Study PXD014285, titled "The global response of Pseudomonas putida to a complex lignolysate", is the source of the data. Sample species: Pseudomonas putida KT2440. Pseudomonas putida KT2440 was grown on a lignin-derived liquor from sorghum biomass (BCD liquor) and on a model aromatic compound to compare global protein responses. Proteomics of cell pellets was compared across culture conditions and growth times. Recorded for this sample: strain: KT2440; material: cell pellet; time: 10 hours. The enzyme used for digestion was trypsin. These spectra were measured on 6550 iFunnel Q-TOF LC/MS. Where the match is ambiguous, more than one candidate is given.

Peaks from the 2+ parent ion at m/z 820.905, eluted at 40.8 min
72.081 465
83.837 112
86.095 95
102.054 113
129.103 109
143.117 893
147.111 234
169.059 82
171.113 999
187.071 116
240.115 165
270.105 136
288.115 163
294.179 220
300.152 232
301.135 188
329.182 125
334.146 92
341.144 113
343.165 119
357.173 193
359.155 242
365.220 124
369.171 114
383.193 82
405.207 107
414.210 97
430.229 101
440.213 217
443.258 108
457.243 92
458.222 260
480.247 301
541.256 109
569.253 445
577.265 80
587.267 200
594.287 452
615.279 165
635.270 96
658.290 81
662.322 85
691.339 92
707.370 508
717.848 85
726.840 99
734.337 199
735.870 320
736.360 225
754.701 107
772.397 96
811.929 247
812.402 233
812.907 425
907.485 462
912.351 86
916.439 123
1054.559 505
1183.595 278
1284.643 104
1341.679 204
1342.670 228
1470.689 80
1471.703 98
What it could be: {"AVEGTEFSILNDAFK": "99%"}
Mods: none
Cleavages seen: 12 of 14
From protein: Large ribosomal subunit protein uL10 (rplJ, Q88QP3)
Taxon: Pseudomonas putida
Order taken from the database: A1-V2, S8-I9
Fragment assignments: 72.081 immonium V | 86.095 immonium L/I | 102.054 immonium E | 129.103 y1-H2O | 143.117 a2 | 147.111 y1 | 169.059 int EG-H2O | 171.113 b2 | 187.071 int EG | 294.179 y2 | 300.152 b3 | 329.182 a4 | 357.173 b4 | 365.220 y3 | 430.229 a5 | 440.213 b5-H2O | 458.222 b5 | 480.247 y4 | 569.253 b6-H2O | 577.265 y5-NH3 | 587.267 b6 | 594.287 y5 | 662.322 y12-H2O^2+ | 707.370 y6 | 726.840 y13-H2O^2+ | 734.337 b7 | 735.870 y13^2+ | 812.402 precursor-NH3^2+ | 812.907 precursor-NH3^2+ M+1 | 907.485 y8 | 916.439 b9-H2O | 1054.559 y9 | 1183.595 y10 | 1284.643 y11 | 1341.679 y12 | 1470.689 y13 | 1471.703 y13 M+1